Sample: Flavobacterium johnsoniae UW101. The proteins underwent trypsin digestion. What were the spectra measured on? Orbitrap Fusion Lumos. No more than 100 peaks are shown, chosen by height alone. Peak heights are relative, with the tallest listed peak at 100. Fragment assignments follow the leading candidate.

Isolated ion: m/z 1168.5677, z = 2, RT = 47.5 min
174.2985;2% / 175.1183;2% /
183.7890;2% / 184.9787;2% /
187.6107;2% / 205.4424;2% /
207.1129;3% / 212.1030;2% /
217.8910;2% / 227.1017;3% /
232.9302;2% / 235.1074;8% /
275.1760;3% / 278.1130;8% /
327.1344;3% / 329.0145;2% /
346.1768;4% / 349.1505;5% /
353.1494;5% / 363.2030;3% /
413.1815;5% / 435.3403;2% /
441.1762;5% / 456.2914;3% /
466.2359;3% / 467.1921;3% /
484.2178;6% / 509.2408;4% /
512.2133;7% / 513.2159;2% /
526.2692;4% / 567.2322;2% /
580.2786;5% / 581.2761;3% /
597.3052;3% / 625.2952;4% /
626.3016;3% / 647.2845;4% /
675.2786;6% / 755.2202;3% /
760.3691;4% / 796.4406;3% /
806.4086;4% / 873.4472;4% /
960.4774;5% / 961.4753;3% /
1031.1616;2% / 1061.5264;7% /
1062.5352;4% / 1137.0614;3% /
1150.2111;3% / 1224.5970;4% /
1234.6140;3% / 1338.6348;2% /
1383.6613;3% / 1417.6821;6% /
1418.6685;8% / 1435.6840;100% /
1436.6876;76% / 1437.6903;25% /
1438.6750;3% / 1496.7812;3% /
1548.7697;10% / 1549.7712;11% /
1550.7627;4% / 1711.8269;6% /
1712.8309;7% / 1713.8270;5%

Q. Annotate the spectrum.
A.
y1 +R: 175.1183
y7: 873.4472
y8 +S: 960.4774
y9 +T: 1061.5264
y10 +Y: 1224.5970
y11 +N: 1338.6348
y12 +P: 1435.6840
y13 +I: 1548.7697
b2 +YA: 235.1074
b6: 625.2952
y12-H2O: 1417.6821
y12-NH3: 1418.6685
a2: 207.1129
a6: 597.3052
internal PN: 212.1030
internal NY: 278.1130
internal YY: 327.1344
internal GGYY: 441.1762
b6 13C: 626.3016
y8 13C: 961.4753
y9 13C: 1062.5352
y12 13C: 1436.6876
y12 13C2: 1437.6903
y13 13C: 1549.7712
y13 13C2: 1550.7627

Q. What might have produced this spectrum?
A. YAIGGYYIPNYTSFTSYLSR (0.99)

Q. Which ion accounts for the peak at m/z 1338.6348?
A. That peak, m/z 1338.6348, is y11: the last 11 residues (NYTSFTSYLSR), charge 1+.

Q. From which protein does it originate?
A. Long-chain fatty acid transport protein (Fjoh_1412, A5FK27), residues 308 to 327.